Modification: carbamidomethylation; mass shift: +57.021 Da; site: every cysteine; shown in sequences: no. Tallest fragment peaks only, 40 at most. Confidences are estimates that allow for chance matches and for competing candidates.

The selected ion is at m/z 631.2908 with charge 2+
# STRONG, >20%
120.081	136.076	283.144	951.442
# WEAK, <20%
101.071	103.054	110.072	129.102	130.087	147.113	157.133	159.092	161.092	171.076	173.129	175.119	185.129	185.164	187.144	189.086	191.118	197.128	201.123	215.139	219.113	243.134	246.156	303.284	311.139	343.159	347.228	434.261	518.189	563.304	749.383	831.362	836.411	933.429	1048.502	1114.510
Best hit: FYDSWESTVK
P(correct): 99%
PTMs: none | Chemical formula: C59H80N12O19 | Precursor mass error: +0.6 ppm | Explained intensity: 81% | Backbone bonds with an ion: 8 of 9 | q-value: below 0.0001 | Protein match: Serine/threonine-protein kinase WNK1 (WNK1, Q9H4A3) | Protein's organism: Homo sapiens
Peak identities:
120.081 Imm-F
129.102 y1-H2O+
130.087 y1-NH3+
136.076 Imm-Y
147.113 y1+
159.092 Imm-W
161.092 int(ST-CO)
171.076 int(ST-H2O)
173.129 int(TV-CO)
189.086 int(ST)
201.123 int(TV)
283.144 a2+
311.139 b2+
347.228 y3+
434.261 y4+
518.189 int(DSWE)
563.304 y5+
749.383 y6+
836.411 y7+
933.429 y8-H2O+
951.442 y8+
1114.510 y9+

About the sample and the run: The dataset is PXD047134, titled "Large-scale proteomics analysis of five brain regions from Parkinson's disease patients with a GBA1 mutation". Sample source (organism): Homo sapiens. Recorded for this sample: material: brain tissue; clinical group: control. Digest: trypsin. Spectra from Q Exactive HF, fragmentation method HCD.